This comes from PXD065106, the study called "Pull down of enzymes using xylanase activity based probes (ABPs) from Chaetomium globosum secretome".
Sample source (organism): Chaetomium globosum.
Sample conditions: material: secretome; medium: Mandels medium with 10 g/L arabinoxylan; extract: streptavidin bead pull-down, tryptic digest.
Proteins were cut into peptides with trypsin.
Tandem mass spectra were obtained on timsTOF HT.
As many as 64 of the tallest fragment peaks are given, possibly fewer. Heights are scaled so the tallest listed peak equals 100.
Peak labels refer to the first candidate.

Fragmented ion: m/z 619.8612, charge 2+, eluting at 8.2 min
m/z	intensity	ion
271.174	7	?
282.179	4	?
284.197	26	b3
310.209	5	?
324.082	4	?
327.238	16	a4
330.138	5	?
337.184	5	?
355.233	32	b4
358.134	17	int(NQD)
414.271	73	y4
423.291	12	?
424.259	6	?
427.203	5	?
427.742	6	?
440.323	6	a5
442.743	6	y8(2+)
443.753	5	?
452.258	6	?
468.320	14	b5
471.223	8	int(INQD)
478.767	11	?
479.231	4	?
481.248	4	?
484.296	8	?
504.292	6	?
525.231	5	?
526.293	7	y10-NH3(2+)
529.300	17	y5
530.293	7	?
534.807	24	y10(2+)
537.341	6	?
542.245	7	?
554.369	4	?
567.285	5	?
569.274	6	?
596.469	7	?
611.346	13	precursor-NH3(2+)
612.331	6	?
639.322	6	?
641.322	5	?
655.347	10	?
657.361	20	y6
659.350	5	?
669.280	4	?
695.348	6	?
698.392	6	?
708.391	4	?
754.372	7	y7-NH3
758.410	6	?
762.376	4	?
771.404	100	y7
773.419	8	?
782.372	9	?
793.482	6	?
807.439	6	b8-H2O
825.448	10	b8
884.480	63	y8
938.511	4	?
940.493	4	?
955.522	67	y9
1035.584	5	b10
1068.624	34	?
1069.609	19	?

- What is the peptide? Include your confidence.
  1) GILAINQDPLGK (prob. 99%)

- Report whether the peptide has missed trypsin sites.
  None present.

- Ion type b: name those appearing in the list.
  b3, b4, b5, b8 and b10.

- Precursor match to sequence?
  The calculated m/z comes out at 619.8588, for an error of +3.9 ppm.